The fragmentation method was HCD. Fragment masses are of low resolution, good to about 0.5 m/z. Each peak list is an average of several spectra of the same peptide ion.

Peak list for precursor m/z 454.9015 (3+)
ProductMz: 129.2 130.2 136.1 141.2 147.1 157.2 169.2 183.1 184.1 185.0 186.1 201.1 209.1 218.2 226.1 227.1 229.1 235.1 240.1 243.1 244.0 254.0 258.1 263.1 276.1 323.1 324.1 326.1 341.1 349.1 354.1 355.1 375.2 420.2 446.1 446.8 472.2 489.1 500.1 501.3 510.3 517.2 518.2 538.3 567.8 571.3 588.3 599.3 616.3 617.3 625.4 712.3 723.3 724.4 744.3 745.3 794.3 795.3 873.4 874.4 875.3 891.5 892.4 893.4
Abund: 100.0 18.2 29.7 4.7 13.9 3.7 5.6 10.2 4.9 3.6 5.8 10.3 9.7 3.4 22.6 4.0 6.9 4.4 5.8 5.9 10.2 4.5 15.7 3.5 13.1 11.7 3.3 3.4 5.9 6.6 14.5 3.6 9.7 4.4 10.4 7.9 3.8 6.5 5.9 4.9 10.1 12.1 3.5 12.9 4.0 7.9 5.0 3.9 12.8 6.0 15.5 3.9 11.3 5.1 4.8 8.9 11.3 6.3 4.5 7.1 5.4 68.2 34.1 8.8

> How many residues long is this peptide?
Its length is 12 residues.

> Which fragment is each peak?
y1 +K 147.1; y2 +E 276.1; y3 +V 375.2; y4 +Y 538.3; y6 +GQ 723.3; y7 +A 794.3; y8 +P 891.5; y8²⁺ 446.1; y9²⁺ +K 510.3; y10²⁺ +D 567.8; y11²⁺ +D 625.4; b2 +LD 229.1; b4 +DK 472.2; y1-H2O 129.2; y2-H2O 258.1; y8-H2O 873.4; y8-NH3 874.4; y11-H2O²⁺ 616.3; b3-H2O 326.1; a2 201.1; imm(Y) 136.1; y6 iso1 724.4; y7 iso1 795.3; y8 iso1 892.4

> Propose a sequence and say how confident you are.
LDDKPAGQYVEK (almost certain)

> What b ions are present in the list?
b2 and b4.